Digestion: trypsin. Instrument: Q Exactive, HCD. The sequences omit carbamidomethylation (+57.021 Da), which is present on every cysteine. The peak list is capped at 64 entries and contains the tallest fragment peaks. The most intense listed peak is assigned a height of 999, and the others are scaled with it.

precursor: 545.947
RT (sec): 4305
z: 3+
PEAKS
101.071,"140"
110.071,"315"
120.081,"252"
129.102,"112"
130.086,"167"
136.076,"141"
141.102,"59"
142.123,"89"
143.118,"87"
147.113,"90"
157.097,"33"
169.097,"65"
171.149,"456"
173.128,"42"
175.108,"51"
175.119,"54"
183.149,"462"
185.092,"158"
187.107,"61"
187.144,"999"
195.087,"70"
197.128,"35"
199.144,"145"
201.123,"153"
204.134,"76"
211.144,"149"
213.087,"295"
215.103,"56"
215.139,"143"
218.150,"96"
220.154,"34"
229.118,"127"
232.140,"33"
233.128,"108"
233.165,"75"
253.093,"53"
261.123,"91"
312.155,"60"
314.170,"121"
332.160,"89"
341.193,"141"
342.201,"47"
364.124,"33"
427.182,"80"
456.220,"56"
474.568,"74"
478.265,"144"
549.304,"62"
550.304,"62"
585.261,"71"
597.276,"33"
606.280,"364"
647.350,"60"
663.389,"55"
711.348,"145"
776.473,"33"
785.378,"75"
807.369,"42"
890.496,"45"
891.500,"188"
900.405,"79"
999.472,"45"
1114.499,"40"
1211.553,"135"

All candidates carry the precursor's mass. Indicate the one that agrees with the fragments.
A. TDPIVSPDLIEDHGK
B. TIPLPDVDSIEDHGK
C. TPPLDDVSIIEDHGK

B, TIPLPDVDSIEDHGK. Matched b and y fragment ions: 5 for A, 13 for B and 5 for C.

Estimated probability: 0.99
Explained peaks:
* 187.14 = a2
* 606.28 = y11++
* 110.07 = imm H
* 130.09 = y1-NH3
* 711.35 = y13++
* 215.14 = b2
* 341.19 = y3
* 1211.55 = y11
* 129.10 = y1-H2O
* 147.11 = y1
* 427.18 = internal PDVD
* 900.41 = y8
* 204.13 = y2
* 785.38 = y7
* 474.57 = y13+++
* 585.26 = y5
* 187.11 = y2-NH3
* 312.16 = internal PDV
* 456.22 = y4
* 999.47 = y9
* 1114.50 = y10
* 197.13 = b2-H2O
* 597.28 = y11-H2O++
Probably mixed in: VVDLLAPYAK [z=2] - b2 199.14, y2 218.15, b3 314.17, y4 478.27, y5 549.30, y8 890.50